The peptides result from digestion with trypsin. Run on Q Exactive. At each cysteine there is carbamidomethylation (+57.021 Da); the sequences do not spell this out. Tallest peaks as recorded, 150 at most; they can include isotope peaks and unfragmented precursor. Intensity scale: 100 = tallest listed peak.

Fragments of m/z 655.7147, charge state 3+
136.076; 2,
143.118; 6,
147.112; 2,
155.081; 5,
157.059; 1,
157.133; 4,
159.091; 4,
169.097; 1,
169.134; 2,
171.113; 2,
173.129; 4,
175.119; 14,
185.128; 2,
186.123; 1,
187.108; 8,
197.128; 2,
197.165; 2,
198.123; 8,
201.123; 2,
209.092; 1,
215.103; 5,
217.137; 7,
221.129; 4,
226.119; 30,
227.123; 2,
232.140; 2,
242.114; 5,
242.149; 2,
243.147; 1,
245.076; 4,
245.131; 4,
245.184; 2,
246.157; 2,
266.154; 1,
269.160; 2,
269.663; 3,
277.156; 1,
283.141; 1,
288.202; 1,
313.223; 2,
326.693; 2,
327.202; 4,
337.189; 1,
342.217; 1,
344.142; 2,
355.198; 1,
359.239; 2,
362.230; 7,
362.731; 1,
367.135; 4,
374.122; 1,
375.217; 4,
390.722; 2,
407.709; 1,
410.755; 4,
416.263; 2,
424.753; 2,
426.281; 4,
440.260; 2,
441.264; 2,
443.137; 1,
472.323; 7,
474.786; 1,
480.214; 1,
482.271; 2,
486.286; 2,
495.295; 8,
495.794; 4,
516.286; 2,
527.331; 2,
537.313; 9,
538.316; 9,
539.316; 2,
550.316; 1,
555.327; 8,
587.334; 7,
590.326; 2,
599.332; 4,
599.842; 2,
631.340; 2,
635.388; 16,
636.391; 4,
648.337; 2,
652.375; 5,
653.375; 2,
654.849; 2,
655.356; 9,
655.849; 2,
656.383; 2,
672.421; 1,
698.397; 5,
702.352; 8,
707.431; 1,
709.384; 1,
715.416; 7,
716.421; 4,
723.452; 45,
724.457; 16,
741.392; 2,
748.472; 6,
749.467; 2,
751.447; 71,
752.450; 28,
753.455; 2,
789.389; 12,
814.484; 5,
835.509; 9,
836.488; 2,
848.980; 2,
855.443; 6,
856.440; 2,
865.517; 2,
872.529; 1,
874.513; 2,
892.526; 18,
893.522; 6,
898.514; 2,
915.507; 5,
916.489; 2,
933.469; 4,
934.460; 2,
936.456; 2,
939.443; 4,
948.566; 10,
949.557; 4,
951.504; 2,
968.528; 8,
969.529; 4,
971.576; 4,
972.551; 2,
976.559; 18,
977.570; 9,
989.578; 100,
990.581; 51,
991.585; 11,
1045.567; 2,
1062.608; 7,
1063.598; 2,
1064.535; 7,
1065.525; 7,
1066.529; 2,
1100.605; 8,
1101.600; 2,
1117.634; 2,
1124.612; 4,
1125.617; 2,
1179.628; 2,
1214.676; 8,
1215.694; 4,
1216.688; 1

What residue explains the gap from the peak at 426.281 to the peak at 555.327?
With a residue mass of 129.043, glutamate (E) matches the gap of 129.046.

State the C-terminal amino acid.
R, arginine.

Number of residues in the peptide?
The peptide is 18 residues long.

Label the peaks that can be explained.
175.12: y1 +R, 246.16: y2 +A, 359.24: y3 +L, 472.32: y4 +L, 635.39: y5 +Y, 748.47: y6 +I, 835.51: y7 +S, 892.53: y8 +G, 989.58: y9 +P, 495.30: y9++, 1117.63: y10 +Q, 171.11: b2 +GL, 426.28: b4 +VR, 555.33: b5 +E, 652.38: b6 +P, 326.69: b6++, 751.45: b7 +V, 424.75: b8++ +P, 976.56: b9 +Q, 537.31: b10++ +P, 342.22: y3-NH3, 874.51: y8-H2O, 971.58: y9-H2O, 972.55: y9-NH3, 486.29: y9-H2O++, 1100.61: y10-NH3, 550.32: y10-H2O++, 599.33: y11-NH3++, 269.16: b5-H2O++, 143.12: a2, 527.33: a5, 723.45: a7, 948.57: a9, 155.08: internal PG, 157.13: internal LA-CO, 169.13: internal PV-CO, 173.13: internal SI-CO, 185.13: internal LA, 197.13: internal PV, 198.12: internal PQ-CO, 201.12: internal SI, 226.12: internal PQ, 242.11: internal PGS, 277.16: internal IY, 283.14: internal QPG, 355.20: internal PGSI, 482.27: internal VREP, 136.08: imm. Y, 227.12: internal PQ iso1, 495.79: y9++ iso1, 636.39: y5 iso1, 653.38: b6 iso1, 724.46: a7 iso1, 752.45: b7 iso1, 753.46: b7 iso2, 893.52: y8 iso1, 977.57: b9 iso1, 990.58: y9 iso1, 991.59: y9 iso2, 1101.60: y10-NH3 iso1

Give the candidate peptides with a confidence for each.
GLVREPVPQPGSIYLLAR - 99%

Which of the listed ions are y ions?
y1, y2, y3, y4, y5, y6, y7, y8, y9 and y10.